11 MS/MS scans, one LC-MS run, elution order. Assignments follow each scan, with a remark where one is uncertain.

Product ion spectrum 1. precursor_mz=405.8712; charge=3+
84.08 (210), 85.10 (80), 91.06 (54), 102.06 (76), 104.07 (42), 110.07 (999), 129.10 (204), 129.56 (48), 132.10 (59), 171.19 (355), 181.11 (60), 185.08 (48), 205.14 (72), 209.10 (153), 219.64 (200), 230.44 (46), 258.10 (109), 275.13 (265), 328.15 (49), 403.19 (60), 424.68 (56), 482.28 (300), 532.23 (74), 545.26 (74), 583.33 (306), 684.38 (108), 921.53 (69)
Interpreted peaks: none
Sequences that fit: unknown
Neutral mass: 1214.592 Da

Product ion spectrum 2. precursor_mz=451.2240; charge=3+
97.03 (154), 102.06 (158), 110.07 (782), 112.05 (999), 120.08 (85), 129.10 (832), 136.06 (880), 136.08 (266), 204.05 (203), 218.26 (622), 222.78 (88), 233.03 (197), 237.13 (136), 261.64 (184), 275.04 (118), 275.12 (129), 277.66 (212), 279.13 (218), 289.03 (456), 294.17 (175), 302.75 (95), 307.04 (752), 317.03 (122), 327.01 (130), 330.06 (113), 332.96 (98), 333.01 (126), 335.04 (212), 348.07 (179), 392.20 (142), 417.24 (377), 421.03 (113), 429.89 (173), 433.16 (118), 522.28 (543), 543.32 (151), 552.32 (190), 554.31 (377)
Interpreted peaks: 417.24 y3 | 554.31 y4 | 277.66 y4^2 | 294.17 b2 | 522.28 b4 | 261.64 b4^2 | 102.06 immonium E | 110.07 immonium H
Sequences that fit:
1. RHLDM(+15.99)EHERL	very likely, 85%
2. none of these	long shot, 15%
Mods: oxidation on M5 | Calculated mass: 1350.6463 Da | Neutral mass: 1350.650 Da

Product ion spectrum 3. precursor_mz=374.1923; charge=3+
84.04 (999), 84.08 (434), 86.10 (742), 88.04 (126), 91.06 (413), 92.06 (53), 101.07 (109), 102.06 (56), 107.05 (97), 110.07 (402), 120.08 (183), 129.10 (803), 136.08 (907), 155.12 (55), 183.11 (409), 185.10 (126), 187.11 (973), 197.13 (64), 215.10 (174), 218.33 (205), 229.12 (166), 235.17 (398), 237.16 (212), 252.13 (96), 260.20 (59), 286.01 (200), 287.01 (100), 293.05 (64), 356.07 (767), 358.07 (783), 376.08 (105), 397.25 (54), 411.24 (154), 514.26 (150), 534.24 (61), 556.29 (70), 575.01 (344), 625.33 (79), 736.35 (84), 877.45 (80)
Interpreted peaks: none
Sequences that fit: none found
Neutral mass: 1119.555 Da

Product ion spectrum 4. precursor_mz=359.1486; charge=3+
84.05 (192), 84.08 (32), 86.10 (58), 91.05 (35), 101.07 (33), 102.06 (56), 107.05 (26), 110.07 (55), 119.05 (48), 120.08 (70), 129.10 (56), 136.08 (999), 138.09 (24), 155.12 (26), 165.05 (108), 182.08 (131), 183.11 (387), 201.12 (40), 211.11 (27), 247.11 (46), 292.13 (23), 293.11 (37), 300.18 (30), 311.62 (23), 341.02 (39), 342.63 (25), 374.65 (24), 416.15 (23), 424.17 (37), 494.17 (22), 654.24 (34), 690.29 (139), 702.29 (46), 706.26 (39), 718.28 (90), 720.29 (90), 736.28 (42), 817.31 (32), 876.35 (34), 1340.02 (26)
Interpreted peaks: none
Sequences that fit: no peptide assigned
Neutral mass: 1074.424 Da

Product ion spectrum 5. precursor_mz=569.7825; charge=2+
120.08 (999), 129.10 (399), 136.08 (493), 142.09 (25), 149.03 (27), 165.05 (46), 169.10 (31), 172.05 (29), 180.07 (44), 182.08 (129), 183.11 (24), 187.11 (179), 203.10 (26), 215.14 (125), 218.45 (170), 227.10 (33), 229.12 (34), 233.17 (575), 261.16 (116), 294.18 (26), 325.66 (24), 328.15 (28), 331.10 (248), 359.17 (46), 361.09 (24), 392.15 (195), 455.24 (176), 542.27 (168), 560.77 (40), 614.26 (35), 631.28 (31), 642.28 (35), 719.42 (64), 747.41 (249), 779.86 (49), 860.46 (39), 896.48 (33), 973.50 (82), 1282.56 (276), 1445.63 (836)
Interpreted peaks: none
Sequences that fit: unassigned
Neutral mass: 1137.550 Da

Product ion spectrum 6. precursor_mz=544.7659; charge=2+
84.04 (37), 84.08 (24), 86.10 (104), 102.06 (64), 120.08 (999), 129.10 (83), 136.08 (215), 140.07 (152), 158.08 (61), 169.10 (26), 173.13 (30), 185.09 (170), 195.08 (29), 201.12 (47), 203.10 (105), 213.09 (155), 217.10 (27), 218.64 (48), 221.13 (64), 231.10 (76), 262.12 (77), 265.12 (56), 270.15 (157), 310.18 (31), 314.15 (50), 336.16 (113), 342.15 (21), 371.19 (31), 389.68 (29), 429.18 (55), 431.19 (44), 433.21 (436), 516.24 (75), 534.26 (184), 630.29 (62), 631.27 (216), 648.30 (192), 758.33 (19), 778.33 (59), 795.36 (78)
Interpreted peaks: none
Sequences that fit: unassigned
Neutral mass: 1087.517 Da

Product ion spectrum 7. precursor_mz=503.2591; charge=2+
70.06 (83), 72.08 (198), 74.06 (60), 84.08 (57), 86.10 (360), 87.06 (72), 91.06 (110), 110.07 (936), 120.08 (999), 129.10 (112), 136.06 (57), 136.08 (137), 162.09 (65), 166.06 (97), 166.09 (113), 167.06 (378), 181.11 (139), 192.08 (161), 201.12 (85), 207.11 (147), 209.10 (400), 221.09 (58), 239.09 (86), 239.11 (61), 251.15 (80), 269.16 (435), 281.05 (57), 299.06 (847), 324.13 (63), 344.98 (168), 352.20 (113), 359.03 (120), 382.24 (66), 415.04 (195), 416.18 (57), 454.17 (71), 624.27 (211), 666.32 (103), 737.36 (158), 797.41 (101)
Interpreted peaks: 269.16 y2 | 382.24 y3 | 797.41 y7 | 209.10 b2 | 624.27 b6 | 737.36 b7 | 251.15 y2-H2O | 181.11 a2 | 416.18 internal-SVDN | 72.08 immonium V | 86.10 immonium L/I | 87.06 immonium N | 110.07 immonium H
Sequences that fit:
1. HASVDNLLH	toss-up, 45%
2. none of these	toss-up, 55%
Neutral mass: 1004.504 Da

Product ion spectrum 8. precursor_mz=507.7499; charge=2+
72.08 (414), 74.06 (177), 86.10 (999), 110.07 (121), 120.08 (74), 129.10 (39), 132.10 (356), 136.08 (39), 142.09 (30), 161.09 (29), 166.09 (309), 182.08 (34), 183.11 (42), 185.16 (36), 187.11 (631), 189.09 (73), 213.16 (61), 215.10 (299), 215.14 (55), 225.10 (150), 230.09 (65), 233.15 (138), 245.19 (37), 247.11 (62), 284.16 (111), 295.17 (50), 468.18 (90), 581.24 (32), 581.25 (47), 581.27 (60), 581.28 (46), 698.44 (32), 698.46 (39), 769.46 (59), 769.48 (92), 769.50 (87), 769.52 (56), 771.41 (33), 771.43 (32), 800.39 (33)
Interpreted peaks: none
Sequences that fit: unidentified
Neutral mass: 1013.485 Da

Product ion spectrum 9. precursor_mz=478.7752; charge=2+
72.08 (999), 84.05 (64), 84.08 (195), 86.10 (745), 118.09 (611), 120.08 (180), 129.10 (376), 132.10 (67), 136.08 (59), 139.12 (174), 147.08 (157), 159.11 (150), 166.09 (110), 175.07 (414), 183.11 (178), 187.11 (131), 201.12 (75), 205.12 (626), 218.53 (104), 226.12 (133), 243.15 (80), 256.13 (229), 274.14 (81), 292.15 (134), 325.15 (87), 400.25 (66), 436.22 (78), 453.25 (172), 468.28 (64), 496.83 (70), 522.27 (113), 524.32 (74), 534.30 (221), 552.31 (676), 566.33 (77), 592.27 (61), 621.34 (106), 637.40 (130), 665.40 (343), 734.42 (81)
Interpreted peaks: 118.09 y1 | 205.12 y2 | 292.15 y3 | 226.12 b2 | 453.25 b4 | 566.33 b5 | 665.40 b6 | 187.11 y2-H2O | 274.14 y3-H2O | 436.22 b4-NH3 | 734.42 b7-H2O | 637.40 a6 | 147.08 internal-SS-CO | 175.07 internal-SS | 72.08 immonium V | 84.05 immonium Q-NH3 | 86.10 immonium L/I
Sequences that fit:
1. QPLNLVSSV	very likely, 95%
Mods: none | Calculated mass: 955.5338 Da | Neutral mass: 955.536 Da

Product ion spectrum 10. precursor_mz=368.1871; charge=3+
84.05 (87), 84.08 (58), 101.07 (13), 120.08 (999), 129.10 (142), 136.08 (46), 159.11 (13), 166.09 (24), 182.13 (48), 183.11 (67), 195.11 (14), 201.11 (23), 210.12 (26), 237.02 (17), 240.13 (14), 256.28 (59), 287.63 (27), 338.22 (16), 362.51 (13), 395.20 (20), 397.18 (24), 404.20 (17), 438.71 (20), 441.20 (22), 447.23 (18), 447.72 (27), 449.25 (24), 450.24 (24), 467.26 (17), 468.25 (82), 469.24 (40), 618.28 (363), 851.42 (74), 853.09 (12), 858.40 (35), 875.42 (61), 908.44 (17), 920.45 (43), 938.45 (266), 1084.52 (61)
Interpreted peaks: none
Sequences that fit: no peptide assigned
Neutral mass: 1101.539 Da

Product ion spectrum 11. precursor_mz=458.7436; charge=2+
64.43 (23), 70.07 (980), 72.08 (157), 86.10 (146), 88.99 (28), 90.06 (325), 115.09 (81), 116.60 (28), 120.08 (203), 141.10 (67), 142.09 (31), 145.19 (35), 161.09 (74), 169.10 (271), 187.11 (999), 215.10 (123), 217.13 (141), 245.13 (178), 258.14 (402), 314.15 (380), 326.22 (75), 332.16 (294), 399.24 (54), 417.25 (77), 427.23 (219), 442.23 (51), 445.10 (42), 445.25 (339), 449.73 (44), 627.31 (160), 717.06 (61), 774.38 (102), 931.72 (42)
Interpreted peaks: none
Sequences that fit: none found
Neutral mass: 915.473 Da

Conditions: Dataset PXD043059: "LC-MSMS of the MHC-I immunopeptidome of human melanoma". Species: Homo sapiens. Conditions of this sample: extract: MHC class I immunoprecipitated peptides. Protease: none. Source instrument: orbitrap.